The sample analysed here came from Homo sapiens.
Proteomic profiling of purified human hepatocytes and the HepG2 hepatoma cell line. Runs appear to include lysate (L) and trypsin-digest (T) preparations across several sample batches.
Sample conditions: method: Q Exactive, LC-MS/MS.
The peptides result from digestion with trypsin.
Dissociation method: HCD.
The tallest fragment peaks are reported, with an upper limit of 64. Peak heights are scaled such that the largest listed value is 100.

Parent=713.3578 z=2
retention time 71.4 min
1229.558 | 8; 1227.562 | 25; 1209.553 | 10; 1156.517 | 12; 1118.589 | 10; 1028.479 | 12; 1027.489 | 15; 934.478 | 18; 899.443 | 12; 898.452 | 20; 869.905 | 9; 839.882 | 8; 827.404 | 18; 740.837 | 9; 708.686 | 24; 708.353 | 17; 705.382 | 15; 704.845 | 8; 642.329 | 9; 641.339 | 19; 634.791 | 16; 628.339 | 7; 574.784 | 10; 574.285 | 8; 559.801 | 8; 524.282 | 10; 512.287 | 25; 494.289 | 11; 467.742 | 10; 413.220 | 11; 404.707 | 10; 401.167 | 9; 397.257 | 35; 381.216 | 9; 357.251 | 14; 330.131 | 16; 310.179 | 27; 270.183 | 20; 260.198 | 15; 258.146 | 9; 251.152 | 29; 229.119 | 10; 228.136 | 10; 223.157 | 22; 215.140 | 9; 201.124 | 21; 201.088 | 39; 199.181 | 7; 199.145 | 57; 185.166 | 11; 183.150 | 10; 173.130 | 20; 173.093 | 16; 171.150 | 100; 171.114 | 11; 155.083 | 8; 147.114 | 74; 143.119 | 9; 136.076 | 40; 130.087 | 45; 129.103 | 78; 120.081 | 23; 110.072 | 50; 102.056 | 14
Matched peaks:
ion	m/z
y1 +K	147.11
y2 +L	260.20
y3 +H	397.26
y4 +N(+0.98)	512.29
y6 +WE	827.40
y7 +A	898.45
y8 +E	1027.49
y9 +E	1156.52
y10 +A	1227.56
b2 +VV	199.15
b3 +A	270.18
y1-H2O	129.10
y1-NH3	130.09
y10-H2O	1209.55
b4-H2O	381.22
a2	171.15
p-NH3++	704.85
internal-VA-CO	143.12
internal-VA	171.11
internal-AE-CO	173.09
internal-AE	201.09
internal-HL-CO	223.16
internal-HL	251.15
internal-AEE	330.13
internal-AEEA	401.17
imm(E)	102.06
imm(H)	110.07
Rank 1: VVAEEAWEN(+0.98)HLK (prob. 99%)
Modifications: deamidation on N9; Molecular formula: C64H96N16O21; Error: +5.2 ppm; Protein match: Ubiquitin carboxyl-terminal hydrolase 15 (USP15, Q9Y4E8); Organism: Homo sapiens; Precursor neutral mass: 1424.701 Da; Order not fixed by the main ion series: W7-E8